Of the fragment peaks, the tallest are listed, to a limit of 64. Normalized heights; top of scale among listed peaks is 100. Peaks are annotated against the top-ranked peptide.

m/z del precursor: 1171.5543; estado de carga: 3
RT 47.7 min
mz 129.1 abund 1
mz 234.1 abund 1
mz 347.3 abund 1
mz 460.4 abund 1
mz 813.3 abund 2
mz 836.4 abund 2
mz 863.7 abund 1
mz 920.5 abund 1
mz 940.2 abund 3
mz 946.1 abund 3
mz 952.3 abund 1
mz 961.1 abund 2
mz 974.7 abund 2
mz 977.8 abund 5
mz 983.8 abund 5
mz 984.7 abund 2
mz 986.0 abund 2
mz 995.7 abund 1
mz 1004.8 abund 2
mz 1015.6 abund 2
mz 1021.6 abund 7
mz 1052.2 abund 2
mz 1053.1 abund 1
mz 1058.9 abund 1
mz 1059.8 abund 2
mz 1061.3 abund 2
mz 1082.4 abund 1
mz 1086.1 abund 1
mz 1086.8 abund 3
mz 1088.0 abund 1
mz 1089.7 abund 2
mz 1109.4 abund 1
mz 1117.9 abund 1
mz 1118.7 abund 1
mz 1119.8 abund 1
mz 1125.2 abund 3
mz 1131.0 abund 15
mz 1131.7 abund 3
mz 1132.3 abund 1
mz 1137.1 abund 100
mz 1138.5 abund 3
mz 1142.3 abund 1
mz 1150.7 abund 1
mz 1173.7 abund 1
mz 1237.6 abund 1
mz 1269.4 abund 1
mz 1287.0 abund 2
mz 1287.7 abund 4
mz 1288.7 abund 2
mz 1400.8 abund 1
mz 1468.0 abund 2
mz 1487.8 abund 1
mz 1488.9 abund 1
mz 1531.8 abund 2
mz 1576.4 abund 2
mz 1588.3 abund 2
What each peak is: {"961.1": "b16++", "1004.8": "b17++", "1061.3": "b18++", "1089.7": "b19++", "1137.1": "b21-H2O++", "1138.5": "y23++"}
Leading candidate: KESESC(cam)DC(cam)LQGFQLTHSLGGGTGSGM(cam)GTLLISK
Est. probability: 25%
Alternatives: KESESC(cam)DC(cam)LQGFQLTH(cam)SLGGGTGSGMGTLLISK (confidence 5%)
These differ only in where the modification sits.

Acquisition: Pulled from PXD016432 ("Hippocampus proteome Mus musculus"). Source organism: Mus musculus. The peptides result from digestion with trypsin. Fragmentation was carried out by HCD, with Orbitrap Fusion ETD as the instrument. The fragment scans are low resolution (about ±0.5 m/z).